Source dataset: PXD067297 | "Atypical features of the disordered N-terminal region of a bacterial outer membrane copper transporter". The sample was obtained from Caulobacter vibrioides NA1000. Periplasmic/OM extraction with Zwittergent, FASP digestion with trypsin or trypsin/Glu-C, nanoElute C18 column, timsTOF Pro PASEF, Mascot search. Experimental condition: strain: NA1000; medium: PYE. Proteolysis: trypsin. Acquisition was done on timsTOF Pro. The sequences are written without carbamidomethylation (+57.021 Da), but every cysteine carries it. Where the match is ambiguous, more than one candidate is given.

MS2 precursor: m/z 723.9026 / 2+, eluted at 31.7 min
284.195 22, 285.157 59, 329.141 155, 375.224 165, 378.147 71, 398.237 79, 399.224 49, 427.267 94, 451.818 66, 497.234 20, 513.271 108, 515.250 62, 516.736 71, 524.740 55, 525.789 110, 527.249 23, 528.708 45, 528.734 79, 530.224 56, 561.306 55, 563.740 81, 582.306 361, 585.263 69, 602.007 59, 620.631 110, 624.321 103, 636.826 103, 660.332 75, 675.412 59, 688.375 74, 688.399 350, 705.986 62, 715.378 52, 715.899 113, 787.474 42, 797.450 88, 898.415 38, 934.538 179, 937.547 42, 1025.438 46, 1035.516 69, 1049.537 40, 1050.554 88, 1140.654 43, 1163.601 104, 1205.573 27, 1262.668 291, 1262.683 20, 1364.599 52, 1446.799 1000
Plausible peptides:
* ALVNDFVGQKLDK [99%]
Matched intensity: 58%
Bond coverage: 8 of 12
Source protein: Methylglutaconyl-CoA hydratase (CCNA_02251, A0A0H3CA75)
Residues: 231-243
Species: Caulobacter vibrioides
Measured neutral mass: 1445.791 Da
Labelled peaks: 284.195: b3 | 285.157: VGQ internal | 375.224: y3 | 398.237: b4 | 427.267: GQKL internal | 513.271: b5 | 582.306: y10 2+ | 660.332: b6 | 688.375: y12 2+ | 688.399: y6 | 715.378: parent-NH3 2+ | 787.474: y7 | 934.538: y8 | 1163.601: y10 | 1262.668: y11 | 1446.799: parent